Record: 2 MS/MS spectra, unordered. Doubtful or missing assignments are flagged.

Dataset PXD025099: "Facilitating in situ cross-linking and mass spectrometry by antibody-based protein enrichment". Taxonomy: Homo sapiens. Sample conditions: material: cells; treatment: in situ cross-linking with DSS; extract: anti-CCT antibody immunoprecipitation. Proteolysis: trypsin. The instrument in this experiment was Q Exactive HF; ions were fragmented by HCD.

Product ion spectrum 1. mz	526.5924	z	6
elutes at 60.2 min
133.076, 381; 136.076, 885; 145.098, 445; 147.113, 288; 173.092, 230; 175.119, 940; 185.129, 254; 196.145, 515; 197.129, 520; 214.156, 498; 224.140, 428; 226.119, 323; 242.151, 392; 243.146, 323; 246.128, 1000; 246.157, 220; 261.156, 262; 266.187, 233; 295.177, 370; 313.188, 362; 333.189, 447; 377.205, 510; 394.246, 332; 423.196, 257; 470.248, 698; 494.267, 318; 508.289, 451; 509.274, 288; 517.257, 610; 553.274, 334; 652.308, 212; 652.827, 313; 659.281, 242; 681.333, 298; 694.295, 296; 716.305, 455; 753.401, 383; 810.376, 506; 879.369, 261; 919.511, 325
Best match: no reliable match
Precursor neutral mass: 3153.511 Da

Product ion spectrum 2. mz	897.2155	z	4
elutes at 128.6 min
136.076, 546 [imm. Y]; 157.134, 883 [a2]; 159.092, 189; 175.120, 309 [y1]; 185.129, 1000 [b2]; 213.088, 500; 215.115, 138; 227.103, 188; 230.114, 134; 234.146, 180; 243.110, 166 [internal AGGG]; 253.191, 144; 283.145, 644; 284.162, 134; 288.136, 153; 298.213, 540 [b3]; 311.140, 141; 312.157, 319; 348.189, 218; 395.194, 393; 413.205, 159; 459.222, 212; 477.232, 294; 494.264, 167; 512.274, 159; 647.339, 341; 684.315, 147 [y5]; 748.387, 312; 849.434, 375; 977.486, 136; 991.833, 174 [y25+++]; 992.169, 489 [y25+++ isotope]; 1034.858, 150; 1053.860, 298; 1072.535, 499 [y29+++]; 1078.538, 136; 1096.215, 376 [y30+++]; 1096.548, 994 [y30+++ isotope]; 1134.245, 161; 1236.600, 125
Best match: ALIAGGGAPEIELALRLTEYSRTLSGMESYC[Carbamidomethyl]VR as its M+2 isotope (prob. 60%); else another sequence or form (prob. 40%)
Precursor neutral mass: 3584.833 Da (M+2 peak)